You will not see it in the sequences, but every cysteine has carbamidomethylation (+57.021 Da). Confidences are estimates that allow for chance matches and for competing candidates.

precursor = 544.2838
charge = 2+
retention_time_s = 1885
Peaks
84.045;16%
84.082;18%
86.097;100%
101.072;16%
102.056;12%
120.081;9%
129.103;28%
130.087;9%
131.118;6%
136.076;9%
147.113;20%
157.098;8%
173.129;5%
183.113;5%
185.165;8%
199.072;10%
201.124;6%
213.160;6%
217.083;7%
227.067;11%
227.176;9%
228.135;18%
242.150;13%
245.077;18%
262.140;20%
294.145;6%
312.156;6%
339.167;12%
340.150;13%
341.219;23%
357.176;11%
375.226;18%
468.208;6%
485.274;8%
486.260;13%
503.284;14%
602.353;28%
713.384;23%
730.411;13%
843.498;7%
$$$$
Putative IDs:
#1 EDLQVQLDK, 0.99
Formula: C46H78N12O18
Calculated mass: 1086.5557 Da
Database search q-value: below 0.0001
Precursor neutral mass: 1086.553 Da
Labelled peaks: 84.05 is immonium E-H2O | 84.08 is immonium K-NH3 | 86.10 is immonium L/I | 101.07 is immonium Q | 102.06 is a1 | 129.10 is y1-H2O | 130.09 is y1-NH3 | 147.11 is y1 | 217.08 is a2 | 227.07 is b2-H2O | 228.14 is internal QV | 242.15 is internal LQ | 245.08 is b2 | 262.14 is y2 | 340.15 is b3-H2O | 341.22 is internal LQV | 357.18 is internal DLQ | 375.23 is y3 | 468.21 is b4-H2O | 485.27 is y4-H2O | 486.26 is y4-NH3 | 503.28 is y4 | 602.35 is y5 | 713.38 is y6-NH3 | 730.41 is y6 | 843.50 is y7

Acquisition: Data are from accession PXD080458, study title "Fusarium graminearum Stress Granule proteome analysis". The biological material was derived from Fusarium graminearum. The sample: extract: stress granule-enriched fraction. The proteins underwent trypsin digestion. The experiment used Q Exactive as its mass spectrometer.